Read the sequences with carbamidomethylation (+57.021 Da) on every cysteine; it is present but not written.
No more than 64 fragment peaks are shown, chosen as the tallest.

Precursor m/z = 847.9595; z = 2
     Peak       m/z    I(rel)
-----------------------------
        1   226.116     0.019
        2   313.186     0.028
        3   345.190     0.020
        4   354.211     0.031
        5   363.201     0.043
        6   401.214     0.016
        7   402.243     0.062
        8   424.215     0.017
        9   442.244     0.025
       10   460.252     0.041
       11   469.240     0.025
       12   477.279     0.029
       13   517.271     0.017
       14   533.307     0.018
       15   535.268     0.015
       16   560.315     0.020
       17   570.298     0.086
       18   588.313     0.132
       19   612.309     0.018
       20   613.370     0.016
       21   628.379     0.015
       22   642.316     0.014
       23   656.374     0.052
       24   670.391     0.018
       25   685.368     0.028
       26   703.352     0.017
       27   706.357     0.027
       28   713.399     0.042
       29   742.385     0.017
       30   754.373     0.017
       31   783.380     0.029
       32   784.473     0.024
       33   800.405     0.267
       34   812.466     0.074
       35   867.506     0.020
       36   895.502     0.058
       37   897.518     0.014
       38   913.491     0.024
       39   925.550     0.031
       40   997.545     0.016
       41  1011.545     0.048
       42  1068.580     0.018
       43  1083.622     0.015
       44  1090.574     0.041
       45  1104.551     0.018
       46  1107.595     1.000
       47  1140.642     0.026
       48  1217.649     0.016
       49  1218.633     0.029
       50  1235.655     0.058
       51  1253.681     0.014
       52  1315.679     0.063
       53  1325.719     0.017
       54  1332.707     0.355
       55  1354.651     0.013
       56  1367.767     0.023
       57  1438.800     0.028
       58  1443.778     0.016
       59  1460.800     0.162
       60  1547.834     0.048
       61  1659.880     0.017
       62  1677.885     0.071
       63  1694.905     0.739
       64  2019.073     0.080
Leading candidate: FSKPQPPIPWDNLR
Confidence: high, 99%
Could also be: none found
Modifications: none; Share of listed intensity explained: 80%; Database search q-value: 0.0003; Protein match: Carboxylesterase 5A (Ces5a, Q6AW46); Order not fixed by the main ion series: N12-R14
Ion assignments:
- SKP internal, 313.19
- b3-H2O, 345.19
- KPQ internal, 354.21
- b3, 363.20
- y3, 402.24
- b4-H2O, 442.24
- b4, 460.25
- y4, 517.27
- PQPPI internal, 533.31
- a5, 560.32
- b5-H2O, 570.30
- b5, 588.31
- b6, 685.37
- y5, 703.35
- PPIPWD internal, 706.36
- y6-NH3, 783.38
- y6, 800.41
- a8, 867.51
- b8, 895.50
- y7, 913.49
- y9-NH3, 1090.57
- y9, 1107.60
- y10-H2O, 1217.65
- y10-NH3, 1218.63
- y10, 1235.66
- y11-NH3, 1315.68
- y11, 1332.71
- y12-NH3, 1443.78
- y12, 1460.80
- y13, 1547.83
- precursor, 1694.91

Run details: The analysed material came from Mus musculus. Conditions of this sample: material: sperm from caudal epididymis; time: 8 weeks old; multiplexed genotypes: Tmem232 knockout and wild type. Digestion of the proteins employed trypsin. Instrument | timsTOF Pro. Peaks come from MaxQuant's processed lists, in which most multiply charged fragments are given as 1+.